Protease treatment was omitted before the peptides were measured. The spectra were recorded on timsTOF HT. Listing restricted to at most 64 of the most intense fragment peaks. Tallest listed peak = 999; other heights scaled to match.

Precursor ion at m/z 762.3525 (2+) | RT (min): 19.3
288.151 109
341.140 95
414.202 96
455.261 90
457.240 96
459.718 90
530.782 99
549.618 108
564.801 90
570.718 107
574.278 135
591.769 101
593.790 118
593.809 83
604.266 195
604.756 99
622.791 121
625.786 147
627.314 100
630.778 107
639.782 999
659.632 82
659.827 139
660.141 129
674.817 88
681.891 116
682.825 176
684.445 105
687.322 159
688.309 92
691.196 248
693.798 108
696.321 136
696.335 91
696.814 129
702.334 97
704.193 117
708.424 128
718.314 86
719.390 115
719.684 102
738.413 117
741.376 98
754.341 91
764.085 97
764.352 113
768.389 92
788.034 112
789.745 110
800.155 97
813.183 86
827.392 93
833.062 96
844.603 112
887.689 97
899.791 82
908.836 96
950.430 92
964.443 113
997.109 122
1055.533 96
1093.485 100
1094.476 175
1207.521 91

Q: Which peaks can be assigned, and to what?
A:
288.151 → b2
414.202 → y4-NH3
574.278 → b5
604.266 → b10++
630.778 → b11-H2O++
639.782 → b11++
687.322 → b12-H2O++
688.309 → y12-NH3++
696.321 → b12++
702.334 → b6
950.430 → y8
964.443 → b8
1093.485 → b9
1207.521 → b10

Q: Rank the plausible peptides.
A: MRASQQDFENALN (prob. 0.99)

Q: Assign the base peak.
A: The peak at m/z 639.782 is assigned to b11++, which represents the first 11 residues (MRASQQDFENA), charge 2+.

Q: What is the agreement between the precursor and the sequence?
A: The calculated m/z equals 762.3490; accordingly, the error equals +4.6 ppm.